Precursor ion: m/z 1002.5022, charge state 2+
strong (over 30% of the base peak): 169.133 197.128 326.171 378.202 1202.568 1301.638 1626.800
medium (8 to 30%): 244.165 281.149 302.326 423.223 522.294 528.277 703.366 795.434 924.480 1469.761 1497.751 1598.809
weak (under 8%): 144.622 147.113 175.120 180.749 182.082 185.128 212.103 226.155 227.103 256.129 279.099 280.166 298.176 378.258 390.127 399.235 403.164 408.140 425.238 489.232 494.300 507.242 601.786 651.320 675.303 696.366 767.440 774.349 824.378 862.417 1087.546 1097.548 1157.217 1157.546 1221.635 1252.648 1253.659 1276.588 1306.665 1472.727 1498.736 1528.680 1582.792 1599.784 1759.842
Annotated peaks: y1 = 182.08; y2 = 281.15; y3 = 378.20; y4 = 507.24; y6 = 703.37; b3 = 399.24; b4 = 528.28; b6 = 696.37; b7 = 795.43; b8 = 924.48; b9 = 1087.55; b10 = 1202.57; b10++ = 601.79; b11 = 1301.64; b11++ = 651.32; b13 = 1497.75; b14 = 1626.80; y4-H2O = 489.23; a7 = 767.44; a13 = 1469.76; a14 = 1598.81; int. VP-CO = 169.13; int. VP = 197.13; int. EP = 227.10; int. YD = 279.10; int. PVE = 326.17; int. EYD-H2O = 390.13; int. EYD = 408.14; int. PVEP = 423.22; int. VPVE = 425.24; int. PVEPV = 522.29
Best match: RLEEPAVEYDVPVEPVY
Assignment confidence: very high
Mods: none | Calculated mass: 2002.9888 Da | Intensity explained: 85% | Measured neutral mass: 2002.990 Da | Specificity: one end was not made by the enzyme

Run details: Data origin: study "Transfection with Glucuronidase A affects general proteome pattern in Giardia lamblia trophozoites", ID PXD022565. The sample was sourced from Giardia duodenalis assemblage B. Sample conditions: strain: WBC6; material: trophozoites; genotype: wild type (untransfected); medium: modified TYI-S-33. Protease used: trypsin. MS/MS on Q Exactive HF, fragmentation by HCD.